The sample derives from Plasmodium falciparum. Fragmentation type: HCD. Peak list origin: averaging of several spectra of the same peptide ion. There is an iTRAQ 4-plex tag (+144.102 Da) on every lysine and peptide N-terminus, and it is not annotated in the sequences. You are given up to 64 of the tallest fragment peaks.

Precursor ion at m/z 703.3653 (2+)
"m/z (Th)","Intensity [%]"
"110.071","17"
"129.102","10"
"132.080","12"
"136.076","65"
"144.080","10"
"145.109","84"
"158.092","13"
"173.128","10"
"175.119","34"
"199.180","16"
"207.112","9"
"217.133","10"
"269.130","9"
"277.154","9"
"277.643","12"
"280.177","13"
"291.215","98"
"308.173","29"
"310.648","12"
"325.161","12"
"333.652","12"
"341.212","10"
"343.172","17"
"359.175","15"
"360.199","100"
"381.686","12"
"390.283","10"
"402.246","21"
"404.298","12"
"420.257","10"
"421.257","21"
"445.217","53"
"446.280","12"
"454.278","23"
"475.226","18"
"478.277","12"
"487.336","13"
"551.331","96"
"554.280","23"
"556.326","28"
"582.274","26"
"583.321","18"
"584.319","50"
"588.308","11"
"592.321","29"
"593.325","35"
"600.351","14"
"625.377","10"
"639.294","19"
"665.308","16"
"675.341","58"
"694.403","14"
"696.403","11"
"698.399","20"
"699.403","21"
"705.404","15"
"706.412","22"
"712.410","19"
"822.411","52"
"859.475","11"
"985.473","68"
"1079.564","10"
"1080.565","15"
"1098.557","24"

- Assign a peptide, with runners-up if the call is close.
  YIYFSIDANR [0.99]

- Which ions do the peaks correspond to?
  [(136.076, "immonium Y"), (145.109, "tag ion"), (158.092, "y1-NH3"), (175.119, "y1"), (280.177, "a1"), (308.173, "b1"), (343.172, "y3-NH3"), (360.199, "y3"), (421.257, "b2"), (475.226, "y4"), (556.326, "a3"), (584.319, "b3"), (588.308, "y5"), (675.341, "y6"), (822.411, "y7"), (985.473, "y8"), (1098.557, "y9")]